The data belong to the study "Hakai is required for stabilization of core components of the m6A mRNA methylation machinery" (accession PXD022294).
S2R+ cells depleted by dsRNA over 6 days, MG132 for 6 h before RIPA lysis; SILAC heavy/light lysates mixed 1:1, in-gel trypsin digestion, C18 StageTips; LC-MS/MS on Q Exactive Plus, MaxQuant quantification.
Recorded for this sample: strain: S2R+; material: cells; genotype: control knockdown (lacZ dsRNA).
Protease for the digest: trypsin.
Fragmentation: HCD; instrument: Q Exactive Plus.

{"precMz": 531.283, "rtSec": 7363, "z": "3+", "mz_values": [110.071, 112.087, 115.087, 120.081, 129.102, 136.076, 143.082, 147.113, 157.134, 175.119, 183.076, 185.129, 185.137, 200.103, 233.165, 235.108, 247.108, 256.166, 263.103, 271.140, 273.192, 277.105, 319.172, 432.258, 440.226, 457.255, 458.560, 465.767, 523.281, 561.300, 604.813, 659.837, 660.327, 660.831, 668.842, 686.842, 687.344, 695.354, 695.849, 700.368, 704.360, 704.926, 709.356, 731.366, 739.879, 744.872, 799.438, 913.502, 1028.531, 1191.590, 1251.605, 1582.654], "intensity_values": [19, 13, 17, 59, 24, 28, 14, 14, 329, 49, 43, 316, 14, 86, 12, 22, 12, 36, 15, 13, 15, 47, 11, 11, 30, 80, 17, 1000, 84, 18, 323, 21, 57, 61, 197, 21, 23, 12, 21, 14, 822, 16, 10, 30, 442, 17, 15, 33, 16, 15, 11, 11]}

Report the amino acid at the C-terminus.
Arginine, symbol R.

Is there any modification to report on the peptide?
Nope.

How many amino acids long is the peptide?
Its length is 13 residues.

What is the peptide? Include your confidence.
LAAQYDPFRLQNR
How sure: 99%

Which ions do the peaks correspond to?
175.119 y1
465.767 y7++
523.281 y8++
604.813 y9++
668.842 y10++
704.360 y11++
739.879 y12++
185.129 b2
256.166 b3
913.502 y7-NH3
457.255 y7-NH3++
1028.531 y8-NH3
1191.590 y9-NH3
659.837 y10-H2O++
660.327 y10-NH3++
695.354 y11-H2O++
695.849 y11-NH3++
731.366 y12-NH3++
157.134 a2
115.087 internal-AA-CO
143.082 internal-AA
200.103 internal-AQ
271.140 internal-AAQ
112.087 immonium R-NH3
120.081 immonium F
136.076 immonium Y
660.831 y10-NH3++ isotope

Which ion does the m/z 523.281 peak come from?
It is y8++ at m/z 523.281: the last 8 residues (DPFRLQNR), charge 2+.